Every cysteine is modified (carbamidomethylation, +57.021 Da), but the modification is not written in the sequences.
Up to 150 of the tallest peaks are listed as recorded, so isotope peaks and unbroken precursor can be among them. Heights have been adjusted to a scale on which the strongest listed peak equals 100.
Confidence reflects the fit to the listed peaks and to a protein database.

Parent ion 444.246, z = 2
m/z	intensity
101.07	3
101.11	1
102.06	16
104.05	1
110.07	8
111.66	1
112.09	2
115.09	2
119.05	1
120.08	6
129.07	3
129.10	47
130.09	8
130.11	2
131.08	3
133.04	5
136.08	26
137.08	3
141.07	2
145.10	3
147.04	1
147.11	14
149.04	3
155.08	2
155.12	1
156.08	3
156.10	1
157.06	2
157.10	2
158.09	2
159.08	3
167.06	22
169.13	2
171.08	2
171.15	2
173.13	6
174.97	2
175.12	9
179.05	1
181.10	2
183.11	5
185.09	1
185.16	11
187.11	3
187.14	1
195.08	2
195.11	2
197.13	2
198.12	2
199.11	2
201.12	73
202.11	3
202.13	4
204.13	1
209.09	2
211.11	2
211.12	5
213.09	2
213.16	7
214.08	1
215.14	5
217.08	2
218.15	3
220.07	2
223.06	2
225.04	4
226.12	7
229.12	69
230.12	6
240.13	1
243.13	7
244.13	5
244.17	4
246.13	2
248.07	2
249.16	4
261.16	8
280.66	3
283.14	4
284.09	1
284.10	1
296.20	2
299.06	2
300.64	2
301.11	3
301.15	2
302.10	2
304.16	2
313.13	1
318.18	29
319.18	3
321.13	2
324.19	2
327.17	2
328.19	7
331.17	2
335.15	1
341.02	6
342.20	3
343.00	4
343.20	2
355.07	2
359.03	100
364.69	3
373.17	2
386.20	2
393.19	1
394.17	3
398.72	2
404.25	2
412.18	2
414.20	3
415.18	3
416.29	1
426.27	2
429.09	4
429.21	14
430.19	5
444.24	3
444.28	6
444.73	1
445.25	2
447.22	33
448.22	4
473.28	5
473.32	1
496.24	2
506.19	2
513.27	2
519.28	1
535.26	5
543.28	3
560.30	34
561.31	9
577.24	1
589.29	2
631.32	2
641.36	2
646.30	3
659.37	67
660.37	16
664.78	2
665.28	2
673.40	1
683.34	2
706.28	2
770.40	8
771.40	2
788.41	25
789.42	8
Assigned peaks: Imm-K at 101.11, Imm-E at 102.06, y(1)-H2O at 129.10, y(1)-NH3 at 130.09, y(1)-H2O isotope at 130.11, y(1) at 147.11, int. VI-CO at 185.16, a(2) at 201.12, a(2) isotope at 202.13, b(2)-H2O at 211.11, int. VI at 213.16, int. IE-CO at 215.14, b(2) at 229.12, b(2) isotope at 230.12, int. IE at 243.13, y(2)-NH3 at 244.13, y(2) at 261.16, y(5)^2+ at 280.66, int. EGN at 301.11, y(3)-NH3 at 301.15, y(3) at 318.18, y(3) isotope at 319.18, int. EVI-H2O at 324.19, b(3) at 328.19, int. EVI at 342.20, int. IEGN at 414.20, y(4)-H2O at 429.21, y(4)-NH3 at 430.19, precursor^2+ at 444.24, y(4) at 447.22, y(4) isotope at 448.22, y(5)-NH3 at 543.28, y(5) at 560.30, y(5) isotope at 561.31, y(6)-H2O at 641.36, y(6) at 659.37, y(6) isotope at 660.37, y(7)-H2O at 770.40, y(7)-H2O isotope at 771.40, y(7) at 788.41, y(7) isotope at 789.42
Proposed sequence: VEVIEGNK - 99%
Modified residues: none
Formula: C38H66N10O14
Matched intensity: 58%
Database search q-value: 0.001
Measured neutral mass: 886.477 Da
Residues whose order the peaks leave open: none

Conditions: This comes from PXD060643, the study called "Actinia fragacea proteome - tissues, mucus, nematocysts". The sample comes from Actinia fragacea. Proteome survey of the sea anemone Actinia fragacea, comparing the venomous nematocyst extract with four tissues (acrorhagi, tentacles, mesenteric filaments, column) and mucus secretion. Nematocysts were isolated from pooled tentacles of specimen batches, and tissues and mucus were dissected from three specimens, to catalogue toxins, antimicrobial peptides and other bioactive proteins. Sample conditions: extract: SDT buffer protein extract, trypsin digest. The protein sample was treated with trypsin for digestion. MS/MS acquired on Q Exactive HF.